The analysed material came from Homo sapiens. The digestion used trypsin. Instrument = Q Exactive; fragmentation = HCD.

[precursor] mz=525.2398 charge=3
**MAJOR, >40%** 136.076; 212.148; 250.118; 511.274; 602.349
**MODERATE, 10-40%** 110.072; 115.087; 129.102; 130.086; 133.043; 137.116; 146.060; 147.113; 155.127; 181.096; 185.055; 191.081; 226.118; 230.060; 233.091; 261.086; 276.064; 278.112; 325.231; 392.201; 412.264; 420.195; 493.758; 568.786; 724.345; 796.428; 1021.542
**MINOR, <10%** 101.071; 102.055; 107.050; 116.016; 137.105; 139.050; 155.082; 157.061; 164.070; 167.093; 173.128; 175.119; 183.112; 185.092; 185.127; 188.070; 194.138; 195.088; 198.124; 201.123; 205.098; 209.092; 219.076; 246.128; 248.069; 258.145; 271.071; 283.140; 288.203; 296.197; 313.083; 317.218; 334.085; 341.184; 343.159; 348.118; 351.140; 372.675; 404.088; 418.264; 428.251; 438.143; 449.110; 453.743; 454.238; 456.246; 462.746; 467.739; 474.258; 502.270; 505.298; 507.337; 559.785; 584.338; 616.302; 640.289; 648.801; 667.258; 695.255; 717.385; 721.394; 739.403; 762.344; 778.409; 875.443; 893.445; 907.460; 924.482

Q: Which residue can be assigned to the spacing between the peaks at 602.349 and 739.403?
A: Difference 137.054, in line with histidine (H) (residue mass 137.059).

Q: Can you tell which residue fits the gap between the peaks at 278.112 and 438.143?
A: The step is 160.031; cysteine (C) with carbamidomethylation has residue mass 160.031 and matches it.

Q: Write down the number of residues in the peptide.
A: Length: 14 residues.

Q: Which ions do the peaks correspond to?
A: 101.071: imm(Q), 110.072: imm(H), 129.102: y1-H2O+, 130.086: y1-NH3+, 133.043: imm(C(cam)), 136.076: imm(Y), 147.113: y1+, 167.093: int GH-CO, 185.092: int PS, 195.088: int GH, 198.124: int PQ-CO, 201.123: y4-NH3++, 226.118: int PQ, 248.069: int C[Carbamidomethyl]D-CO, 250.118: a2+, 261.086: b2-NH3+, 276.064: int C[Carbamidomethyl]D, 278.112: b2+, 283.140: int PQG, 317.218: y3+, 343.159: int PSTG, 418.264: y4+, 420.195: int PQGH, 438.143: b3+, 453.743: y9-H2O++, 454.238: y9-NH3++, 456.246: int PSTGL, 462.746: y9++, 502.270: y10-H2O++, 505.298: y5+, 511.274: y10++, 559.785: y11-H2O++, 568.786: y11++, 584.338: y6-H2O+, 602.349: y6+, 640.289: y12-NH3++, 648.801: y12++, 721.394: y7-H2O+, 739.403: y7+, 778.409: y8-H2O+, 796.428: y8+, 907.460: y9-NH3+, 924.482: y9+, 1021.542: y10+

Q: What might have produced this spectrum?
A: {"NYC[Carbamidomethyl]DPQGHPSTGLK": 0.99}